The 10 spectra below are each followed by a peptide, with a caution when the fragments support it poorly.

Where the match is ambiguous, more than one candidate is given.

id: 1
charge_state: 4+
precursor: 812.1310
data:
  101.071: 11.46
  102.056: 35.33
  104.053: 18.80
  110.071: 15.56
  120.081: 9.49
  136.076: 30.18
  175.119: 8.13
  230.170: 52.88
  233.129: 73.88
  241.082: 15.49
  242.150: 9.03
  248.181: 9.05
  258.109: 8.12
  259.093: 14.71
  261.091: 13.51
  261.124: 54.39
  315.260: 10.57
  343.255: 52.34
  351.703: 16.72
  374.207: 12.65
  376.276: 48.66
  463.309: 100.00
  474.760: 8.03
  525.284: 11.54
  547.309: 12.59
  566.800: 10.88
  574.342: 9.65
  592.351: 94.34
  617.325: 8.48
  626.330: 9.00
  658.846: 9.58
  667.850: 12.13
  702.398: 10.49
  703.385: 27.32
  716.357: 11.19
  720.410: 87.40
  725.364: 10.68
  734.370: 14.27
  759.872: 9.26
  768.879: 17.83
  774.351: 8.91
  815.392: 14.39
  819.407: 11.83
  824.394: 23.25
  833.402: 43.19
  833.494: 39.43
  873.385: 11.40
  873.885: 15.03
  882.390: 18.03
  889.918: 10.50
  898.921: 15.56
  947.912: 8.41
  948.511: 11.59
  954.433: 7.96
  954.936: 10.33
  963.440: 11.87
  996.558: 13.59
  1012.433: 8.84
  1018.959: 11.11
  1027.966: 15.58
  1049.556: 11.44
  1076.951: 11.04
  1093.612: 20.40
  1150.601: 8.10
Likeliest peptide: [+229.1629]-LPQQDHTT[+79.9663]TTDSEMEEPYLQESK[+229.1629]
Match confidence: 0.45
Other contenders: [+229.1629]-LPQQDHTTT[+79.9663]TDSEMEEPYLQESK[+229.1629], 0.30; [+229.1629]-LPQQDHTTTT[+79.9663]DSEMEEPYLQESK[+229.1629], 0.15
Marked peaks under the best match: {"101.071": "Imm-Q", "102.056": "Imm-E", "104.053": "Imm-M", "110.071": "Imm-H", "136.076": "Imm-Y", "230.170": "cleaved tag", "233.129": "PY-CO internal", "241.082": "EE-H2O internal", "242.150": "LQ internal", "258.109": "QE internal", "259.093": "EE internal", "261.091": "EM internal", "261.124": "PY internal", "315.260": "a1", "343.255": "b1", "351.703": "y4-H2O++", "374.207": "PYL internal", "376.276": "y1", "463.309": "y2", "474.760": "b6++", "525.284": "b7++", "547.309": "y7++", "566.800": "b8-H3PO4++", "574.342": "y3-H2O", "592.351": "y3", "617.325": "b9-H3PO4++", "667.850": "b10-H3PO4++", "702.398": "y4-H2O", "703.385": "y4-NH3", "720.410": "y4", "725.364": "b11-H3PO4++", "768.879": "b12-H3PO4++", "774.351": "b11++", "833.402": "b13-H3PO4++", "833.494": "y5", "873.385": "b13-H2O++", "873.885": "b13-NH3++", "882.390": "b13++", "898.921": "b14-H3PO4++", "947.912": "b14++", "948.511": "b6", "963.440": "b15-H3PO4++", "996.558": "y6", "1012.433": "b15++", "1027.966": "b16-H3PO4++", "1049.556": "b7", "1076.951": "b16++", "1093.612": "y7"}

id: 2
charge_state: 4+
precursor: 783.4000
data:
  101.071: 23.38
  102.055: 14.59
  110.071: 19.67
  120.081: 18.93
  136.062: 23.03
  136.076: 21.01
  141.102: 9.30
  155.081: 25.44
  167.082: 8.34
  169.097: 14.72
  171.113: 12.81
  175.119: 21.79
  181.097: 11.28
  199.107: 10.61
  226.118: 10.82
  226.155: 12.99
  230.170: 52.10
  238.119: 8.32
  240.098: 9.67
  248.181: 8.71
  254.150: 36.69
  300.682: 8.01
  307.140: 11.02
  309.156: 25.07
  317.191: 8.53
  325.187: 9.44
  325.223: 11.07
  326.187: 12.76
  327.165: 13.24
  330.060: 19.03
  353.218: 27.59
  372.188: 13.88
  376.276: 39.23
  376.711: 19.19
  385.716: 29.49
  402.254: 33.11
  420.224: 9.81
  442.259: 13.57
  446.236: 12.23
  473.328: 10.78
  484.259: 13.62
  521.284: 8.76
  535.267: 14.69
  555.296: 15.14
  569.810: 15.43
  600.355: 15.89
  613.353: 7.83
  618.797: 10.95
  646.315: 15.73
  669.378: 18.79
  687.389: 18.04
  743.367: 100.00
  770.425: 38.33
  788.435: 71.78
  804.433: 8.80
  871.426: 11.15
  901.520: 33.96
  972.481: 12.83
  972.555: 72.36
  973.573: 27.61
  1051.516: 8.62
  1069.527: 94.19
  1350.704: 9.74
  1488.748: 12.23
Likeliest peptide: [+229.1629]-TAPTSTIAPGVVMASS[+79.9663]PALPTQPAEEAAR
Match confidence: 0.80
Other contenders: [+229.1629]-TAPTSTIAPGVVMAS[+79.9663]SPALPTQPAEEAAR, 0.20
Marked peaks under the best match: {"101.071": "Imm-Q", "102.055": "Imm-E", "141.102": "AP-CO internal", "155.081": "PG internal", "169.097": "AP internal", "171.113": "PT-CO internal", "175.119": "y1", "181.097": "PT-H2O internal", "199.107": "PT internal", "226.118": "QP internal", "230.170": "cleaved tag", "254.150": "PGV internal", "309.156": "PTQ-H2O internal", "317.191": "y3", "325.187": "APGV internal", "327.165": "PTQ internal", "353.218": "PGVV internal", "372.188": "y7++", "402.254": "b2", "446.236": "y4", "484.259": "PGVVM internal", "535.267": "y10++", "555.296": "PGVVMA internal", "600.355": "b4", "646.315": "y6", "669.378": "b5-H2O", "687.389": "b5", "743.367": "y7", "770.425": "b6-H2O", "788.435": "b6", "871.426": "y8", "901.520": "b7", "972.481": "y9", "972.555": "b8", "1051.516": "y10-H2O", "1069.527": "y10", "1350.704": "y13"}

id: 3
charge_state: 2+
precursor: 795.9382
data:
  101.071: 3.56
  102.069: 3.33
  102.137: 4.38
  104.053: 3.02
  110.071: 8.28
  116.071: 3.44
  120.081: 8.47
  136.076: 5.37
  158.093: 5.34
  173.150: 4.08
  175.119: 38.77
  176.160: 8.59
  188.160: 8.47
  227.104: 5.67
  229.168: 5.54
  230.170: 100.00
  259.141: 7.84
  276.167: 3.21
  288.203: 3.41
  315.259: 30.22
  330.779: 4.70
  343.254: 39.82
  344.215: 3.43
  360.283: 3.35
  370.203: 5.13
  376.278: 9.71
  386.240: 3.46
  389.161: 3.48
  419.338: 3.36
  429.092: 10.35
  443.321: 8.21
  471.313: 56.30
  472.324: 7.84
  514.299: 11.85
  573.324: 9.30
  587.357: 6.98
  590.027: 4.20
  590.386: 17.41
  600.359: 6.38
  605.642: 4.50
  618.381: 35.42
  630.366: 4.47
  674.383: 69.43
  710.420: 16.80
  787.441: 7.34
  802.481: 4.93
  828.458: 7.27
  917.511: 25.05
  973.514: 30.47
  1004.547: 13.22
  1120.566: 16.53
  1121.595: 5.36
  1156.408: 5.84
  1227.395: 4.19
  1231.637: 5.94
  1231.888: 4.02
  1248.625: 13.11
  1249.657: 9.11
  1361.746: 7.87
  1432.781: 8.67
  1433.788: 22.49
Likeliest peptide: [+229.1629]-LQFPSDSPTLTR
Match confidence: 0.99
Molecular formula: C68[13C]4H116N17[15N]O22
Marked peaks: {"101.071": "Imm-Q", "120.081": "Imm-F", "158.093": "y1-NH3", "175.119": "y1", "230.170": "cleaved tag", "259.141": "y2-NH3", "276.167": "y2", "315.259": "a1", "343.254": "b1", "443.321": "a2", "471.313": "b2", "587.357": "y5", "590.386": "a3", "618.381": "b3", "674.383": "y6", "802.481": "b5", "1120.566": "y10", "1248.625": "y11"}

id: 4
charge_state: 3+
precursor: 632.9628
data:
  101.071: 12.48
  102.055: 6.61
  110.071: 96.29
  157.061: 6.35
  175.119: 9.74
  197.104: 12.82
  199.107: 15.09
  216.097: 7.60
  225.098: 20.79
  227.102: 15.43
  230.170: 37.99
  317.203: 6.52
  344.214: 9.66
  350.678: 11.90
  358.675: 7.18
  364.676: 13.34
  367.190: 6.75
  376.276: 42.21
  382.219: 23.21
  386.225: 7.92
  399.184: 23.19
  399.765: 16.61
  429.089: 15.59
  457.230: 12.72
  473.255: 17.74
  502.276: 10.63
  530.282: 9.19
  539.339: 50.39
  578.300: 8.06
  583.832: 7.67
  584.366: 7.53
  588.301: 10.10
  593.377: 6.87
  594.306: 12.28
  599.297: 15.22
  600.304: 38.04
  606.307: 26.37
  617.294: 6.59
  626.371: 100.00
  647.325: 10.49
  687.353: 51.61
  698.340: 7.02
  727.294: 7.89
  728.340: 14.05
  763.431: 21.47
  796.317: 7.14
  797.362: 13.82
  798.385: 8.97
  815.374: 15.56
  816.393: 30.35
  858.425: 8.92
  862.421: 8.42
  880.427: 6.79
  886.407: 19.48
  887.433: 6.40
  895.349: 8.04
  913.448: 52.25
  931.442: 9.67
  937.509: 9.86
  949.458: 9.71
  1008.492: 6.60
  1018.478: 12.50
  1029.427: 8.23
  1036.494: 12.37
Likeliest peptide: [+229.1629]-SSSSS[+79.9663]SQSSHSYK[+229.1629]
Match confidence: 0.50
Other contenders: [+229.1629]-SSSSSS[+79.9663]QSSHSYK[+229.1629], 0.15; [+229.1629]-SSSSSSQS[+79.9663]SHSYK[+229.1629], 0.10; [+229.1629]-SSS[+79.9663]SSSQSSHSYK[+229.1629], 0.10; something else, 0.15
Marked peaks under the best match: {"101.071": "Imm-Q", "110.071": "Imm-H", "197.104": "SH-CO internal", "216.097": "SQ internal", "225.098": "SH internal", "230.170": "cleaved tag", "317.203": "b1", "376.276": "y1", "382.219": "y4++", "386.225": "b2-H2O", "473.255": "b3-H2O", "539.339": "y2", "578.300": "b4", "600.304": "precursor-H3PO4+++", "626.371": "y3", "647.325": "b5-H3PO4", "698.340": "y11-H3PO4++", "763.431": "y4"}

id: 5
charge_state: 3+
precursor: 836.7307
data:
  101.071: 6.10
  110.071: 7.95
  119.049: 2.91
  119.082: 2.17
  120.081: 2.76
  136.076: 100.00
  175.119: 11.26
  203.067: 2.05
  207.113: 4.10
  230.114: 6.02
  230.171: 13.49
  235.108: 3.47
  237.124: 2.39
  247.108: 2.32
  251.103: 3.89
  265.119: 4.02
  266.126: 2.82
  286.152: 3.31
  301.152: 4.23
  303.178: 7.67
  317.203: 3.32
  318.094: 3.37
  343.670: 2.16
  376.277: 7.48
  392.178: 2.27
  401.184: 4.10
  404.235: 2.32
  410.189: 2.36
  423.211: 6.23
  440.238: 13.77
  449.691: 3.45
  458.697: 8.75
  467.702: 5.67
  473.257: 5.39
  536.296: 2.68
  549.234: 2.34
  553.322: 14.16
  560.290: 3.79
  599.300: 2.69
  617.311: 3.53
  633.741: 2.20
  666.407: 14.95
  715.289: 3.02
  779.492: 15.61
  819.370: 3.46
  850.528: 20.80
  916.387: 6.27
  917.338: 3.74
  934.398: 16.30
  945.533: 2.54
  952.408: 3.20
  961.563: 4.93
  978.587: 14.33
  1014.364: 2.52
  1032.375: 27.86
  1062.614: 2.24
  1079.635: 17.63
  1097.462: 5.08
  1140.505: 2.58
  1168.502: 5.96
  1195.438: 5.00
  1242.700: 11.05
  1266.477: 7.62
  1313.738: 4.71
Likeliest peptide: [+229.1629]-SSS[+79.9663]SGSDDYAYTQALLLHQR
Match confidence: 0.75
Other contenders: [+229.1629]-SSSS[+79.9663]GSDDYAYTQALLLHQR, 0.15
Marked peaks under the best match: {"101.071": "Imm-Q", "110.071": "Imm-H", "136.076": "Imm-Y", "175.119": "y1", "203.067": "SD internal", "207.113": "YA-CO internal", "230.114": "TQ internal", "230.171": "cleaved tag", "235.108": "YA internal", "237.124": "YT-CO internal", "247.108": "YT-H2O internal", "265.119": "YT internal", "266.126": "HQ internal", "286.152": "y2-NH3", "301.152": "TQA internal", "303.178": "y2", "317.203": "b1", "318.094": "SDD internal", "404.235": "b2", "423.211": "y3-NH3", "440.238": "y3", "473.257": "b3-H3PO4", "536.296": "y4-NH3", "553.322": "y4", "560.290": "b4-H3PO4", "617.311": "b5-H3PO4", "666.407": "y5", "715.289": "b5", "779.492": "y6", "819.370": "b7-H3PO4", "850.528": "y7", "934.398": "b8-H3PO4", "961.563": "y8-NH3", "978.587": "y8", "1014.364": "b8-H2O", "1032.375": "b8", "1062.614": "y9-NH3", "1079.635": "y9", "1097.462": "b9-H3PO4", "1168.502": "b10-H3PO4", "1195.438": "b9", "1242.700": "y10", "1266.477": "b10", "1313.738": "y11"}

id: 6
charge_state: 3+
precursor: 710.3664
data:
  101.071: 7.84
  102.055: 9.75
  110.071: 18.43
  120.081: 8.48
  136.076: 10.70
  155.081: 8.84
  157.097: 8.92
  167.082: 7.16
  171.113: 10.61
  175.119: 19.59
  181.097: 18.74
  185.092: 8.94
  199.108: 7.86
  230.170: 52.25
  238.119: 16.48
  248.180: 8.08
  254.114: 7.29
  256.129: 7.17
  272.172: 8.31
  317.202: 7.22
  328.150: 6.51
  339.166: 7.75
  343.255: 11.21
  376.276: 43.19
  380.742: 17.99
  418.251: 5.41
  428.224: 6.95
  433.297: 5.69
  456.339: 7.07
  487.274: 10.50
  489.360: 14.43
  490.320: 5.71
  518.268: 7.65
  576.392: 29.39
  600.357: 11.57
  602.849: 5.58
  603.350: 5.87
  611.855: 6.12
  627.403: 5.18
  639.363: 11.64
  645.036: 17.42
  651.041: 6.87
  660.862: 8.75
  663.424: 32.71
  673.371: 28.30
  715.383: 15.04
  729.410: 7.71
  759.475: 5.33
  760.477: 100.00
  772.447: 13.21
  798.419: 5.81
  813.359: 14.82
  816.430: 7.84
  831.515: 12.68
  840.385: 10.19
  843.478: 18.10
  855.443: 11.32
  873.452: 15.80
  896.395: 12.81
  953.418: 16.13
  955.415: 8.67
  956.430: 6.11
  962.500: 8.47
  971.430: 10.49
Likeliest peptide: [+229.1629]-STS[+79.9663]IDTGPTEAPSSLK[+229.1629]
Match confidence: 0.99
Molecular formula: C82[13C]8H152N19[15N]2O35P
Marked peaks: {"102.055": "Imm-E", "155.081": "GP internal", "157.097": "PS-CO internal", "167.082": "PS-H2O internal", "171.113": "PT-CO internal", "181.097": "PT-H2O internal", "185.092": "PS internal", "199.108": "PT internal", "230.170": "cleaved tag", "238.119": "TGP-H2O internal", "256.129": "TGP internal", "317.202": "b1", "328.150": "PTE internal", "376.276": "y1", "380.742": "y5++", "418.251": "b2", "487.274": "b3-H3PO4", "489.360": "y2", "576.392": "y3", "600.357": "b4-H3PO4", "663.424": "y4", "715.383": "b5-H3PO4", "760.477": "y5", "813.359": "b5", "816.430": "b6-H3PO4", "831.515": "y6", "873.452": "b7-H3PO4", "896.395": "b6-H2O", "953.418": "b7-H2O", "971.430": "b7"}

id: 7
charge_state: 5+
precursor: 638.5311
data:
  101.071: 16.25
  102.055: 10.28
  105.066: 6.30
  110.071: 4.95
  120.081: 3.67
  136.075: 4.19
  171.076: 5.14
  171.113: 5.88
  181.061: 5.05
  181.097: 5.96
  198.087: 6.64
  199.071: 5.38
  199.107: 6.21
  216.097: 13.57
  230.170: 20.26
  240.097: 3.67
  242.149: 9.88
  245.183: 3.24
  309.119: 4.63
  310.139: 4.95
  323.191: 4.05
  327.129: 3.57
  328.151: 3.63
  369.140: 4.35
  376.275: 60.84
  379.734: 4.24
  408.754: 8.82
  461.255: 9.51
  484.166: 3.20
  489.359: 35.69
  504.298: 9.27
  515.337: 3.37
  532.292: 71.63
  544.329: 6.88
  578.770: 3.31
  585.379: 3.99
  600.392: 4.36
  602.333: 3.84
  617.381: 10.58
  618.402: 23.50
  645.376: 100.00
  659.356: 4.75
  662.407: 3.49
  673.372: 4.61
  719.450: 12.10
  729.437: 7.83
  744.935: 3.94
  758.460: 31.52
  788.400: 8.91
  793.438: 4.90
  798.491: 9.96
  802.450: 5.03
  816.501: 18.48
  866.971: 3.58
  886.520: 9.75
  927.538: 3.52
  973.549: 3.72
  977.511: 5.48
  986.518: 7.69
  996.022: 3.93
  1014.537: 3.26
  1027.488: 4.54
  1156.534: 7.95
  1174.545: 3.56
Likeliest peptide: [+229.1629]-SGSALLQSQS[+79.9663]STEDAK[+229.1629]DEPTELK[+229.1629]
Match confidence: 0.45
Other contenders: [+229.1629]-SGSALLQSQSS[+79.9663]TEDAK[+229.1629]DEPTELK[+229.1629], 0.35; [+229.1629]-SGSALLQSQSST[+79.9663]EDAK[+229.1629]DEPTELK[+229.1629], 0.15
Marked peaks under the best match: {"101.071": "Imm-Q", "102.055": "Imm-E", "171.113": "PT-CO internal", "181.097": "PT-H2O internal", "198.087": "QS-H2O internal", "199.107": "PT internal", "216.097": "QS internal", "230.170": "cleaved tag", "242.149": "LQ internal", "245.183": "y2++", "310.139": "EPT-H2O internal", "328.151": "EPT internal", "376.275": "y1", "408.754": "y5++", "461.255": "b3", "489.359": "y2", "504.298": "a4", "532.292": "b4", "544.329": "DAK[+229.1629] internal", "600.392": "y3-H2O", "602.333": "K[+229.1629]DE internal", "617.381": "a5", "618.402": "y3", "645.376": "b5", "659.356": "DAK[+229.1629]D internal", "673.372": "EDAK[+229.1629] internal", "719.450": "y4", "744.935": "y9++", "758.460": "b6", "793.438": "y10-H2O++", "798.491": "y5-H2O", "802.450": "y10++", "816.501": "y5", "866.971": "y11++", "886.520": "b7", "927.538": "y6-H2O", "973.549": "b8"}

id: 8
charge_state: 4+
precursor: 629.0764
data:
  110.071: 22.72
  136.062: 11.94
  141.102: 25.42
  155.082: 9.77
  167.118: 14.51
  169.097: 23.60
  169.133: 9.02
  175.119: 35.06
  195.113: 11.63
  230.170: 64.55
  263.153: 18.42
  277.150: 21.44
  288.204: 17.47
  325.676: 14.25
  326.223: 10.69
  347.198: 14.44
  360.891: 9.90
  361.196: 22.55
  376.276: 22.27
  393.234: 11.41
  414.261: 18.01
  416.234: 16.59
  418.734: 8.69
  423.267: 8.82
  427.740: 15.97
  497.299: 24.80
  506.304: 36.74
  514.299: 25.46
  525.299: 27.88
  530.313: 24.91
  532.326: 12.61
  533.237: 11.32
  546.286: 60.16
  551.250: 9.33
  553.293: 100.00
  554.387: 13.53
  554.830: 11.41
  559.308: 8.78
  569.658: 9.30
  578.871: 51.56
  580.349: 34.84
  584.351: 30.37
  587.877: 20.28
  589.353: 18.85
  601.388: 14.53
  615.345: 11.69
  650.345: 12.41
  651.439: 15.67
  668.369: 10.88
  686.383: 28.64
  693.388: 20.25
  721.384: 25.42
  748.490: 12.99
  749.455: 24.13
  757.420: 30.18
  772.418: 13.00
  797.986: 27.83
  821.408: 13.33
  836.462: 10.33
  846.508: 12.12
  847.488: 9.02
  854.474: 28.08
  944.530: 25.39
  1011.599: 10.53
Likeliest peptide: [+229.1629]-GNK[+229.1629]S[+79.9663]PSPPPDGSPAATPEIR
Match confidence: 0.55
Other contenders: [+229.1629]-GNK[+229.1629]SPS[+79.9663]PPPDGSPAATPEIR, 0.45
Marked peaks under the best match: {"175.119": "y1", "230.170": "cleaved tag", "288.204": "y2", "414.261": "b4-H3PO4++", "418.734": "y8-H2O++", "427.740": "y8++", "506.304": "b6-H3PO4++", "514.299": "y4", "546.286": "b6-H2O++", "554.830": "b7-H3PO4++", "615.345": "y5", "668.369": "y6-H2O", "686.383": "y6", "757.420": "y7", "821.408": "b12-H2O++", "836.462": "y8-H2O", "854.474": "y8", "1011.599": "b6-H3PO4"}

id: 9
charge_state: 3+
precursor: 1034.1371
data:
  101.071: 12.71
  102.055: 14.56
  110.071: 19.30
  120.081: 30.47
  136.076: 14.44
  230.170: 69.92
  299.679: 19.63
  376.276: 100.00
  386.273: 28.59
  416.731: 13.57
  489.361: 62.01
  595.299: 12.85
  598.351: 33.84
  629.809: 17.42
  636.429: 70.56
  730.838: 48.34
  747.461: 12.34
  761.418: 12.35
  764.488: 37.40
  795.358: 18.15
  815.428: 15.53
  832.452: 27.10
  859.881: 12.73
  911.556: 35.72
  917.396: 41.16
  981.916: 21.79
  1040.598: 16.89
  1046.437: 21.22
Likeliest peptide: [+229.1629]-RPDYAPMES[+79.9663]SDEEDEEFQFIK[+229.1629]
Match confidence: 0.90
Other contenders: [+229.1629]-RPDYAPMESS[+79.9663]DEEDEEFQFIK[+229.1629], 0.10
Molecular formula: C127[13C]8H201N28[15N]2O49PS
Marked peaks under the best match: {"101.071": "Imm-Q", "102.055": "Imm-E", "120.081": "Imm-F", "136.076": "Imm-Y", "230.170": "cleaved tag", "299.679": "b3++", "376.276": "y1", "386.273": "b1", "416.731": "b5++", "489.361": "y2", "595.299": "b8++", "598.351": "b3", "629.809": "b9-H3PO4++", "636.429": "y3", "730.838": "b11-H3PO4++", "747.461": "y4-NH3", "761.418": "b4", "764.488": "y4", "795.358": "b12-H3PO4++", "815.428": "b5-NH3", "832.452": "b5", "859.881": "b13-H3PO4++", "911.556": "y5", "917.396": "b14-H3PO4++", "981.916": "b15-H3PO4++", "1040.598": "y6", "1046.437": "b16-H3PO4++"}

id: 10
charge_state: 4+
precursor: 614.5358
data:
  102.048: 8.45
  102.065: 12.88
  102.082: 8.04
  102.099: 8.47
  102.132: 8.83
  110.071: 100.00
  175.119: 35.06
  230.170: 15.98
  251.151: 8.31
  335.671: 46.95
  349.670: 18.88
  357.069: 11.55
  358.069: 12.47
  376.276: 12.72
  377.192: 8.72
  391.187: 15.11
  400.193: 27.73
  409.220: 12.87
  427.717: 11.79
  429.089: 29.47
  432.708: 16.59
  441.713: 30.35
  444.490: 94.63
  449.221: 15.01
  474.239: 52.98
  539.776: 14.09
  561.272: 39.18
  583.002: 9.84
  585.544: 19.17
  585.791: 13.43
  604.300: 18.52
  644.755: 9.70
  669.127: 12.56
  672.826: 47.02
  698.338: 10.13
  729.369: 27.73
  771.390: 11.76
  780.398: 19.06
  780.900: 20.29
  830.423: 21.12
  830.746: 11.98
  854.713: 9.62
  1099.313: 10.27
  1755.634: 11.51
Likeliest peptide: [+229.1629]-EDSHTTLHETTNRQS[+79.9663]YAR
Match confidence: 0.60
Other contenders: [+229.1629]-EDSHTTLHETT[+79.9663]NRQSYAR, 0.20; [+229.1629]-EDSHTTLHET[+79.9663]TNRQSYAR, 0.15
Marked peaks under the best match: {"110.071": "Imm-H", "175.119": "y1", "230.170": "cleaved tag", "251.151": "LH internal", "349.670": "b4++", "391.187": "b5-H2O++", "400.193": "b5++", "409.220": "y3", "441.713": "b6-H2O++", "474.239": "b2", "539.776": "y9-H3PO4++", "561.272": "b3", "604.300": "y10-H3PO4++", "672.826": "y11-H3PO4++", "698.338": "b4", "729.369": "y12-H3PO4++"}

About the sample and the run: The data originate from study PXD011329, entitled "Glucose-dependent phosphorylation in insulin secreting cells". This one is from Rattus norvegicus. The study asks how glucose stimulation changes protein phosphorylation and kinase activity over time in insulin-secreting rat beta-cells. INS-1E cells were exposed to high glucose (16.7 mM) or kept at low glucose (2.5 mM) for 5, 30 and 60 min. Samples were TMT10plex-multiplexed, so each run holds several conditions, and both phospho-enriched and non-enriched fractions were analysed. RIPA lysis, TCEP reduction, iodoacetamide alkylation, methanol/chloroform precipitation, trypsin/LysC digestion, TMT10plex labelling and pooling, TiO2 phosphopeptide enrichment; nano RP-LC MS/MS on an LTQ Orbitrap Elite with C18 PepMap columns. The protease here was trypsin. The spectra were recorded on LTQ Orbitrap Elite.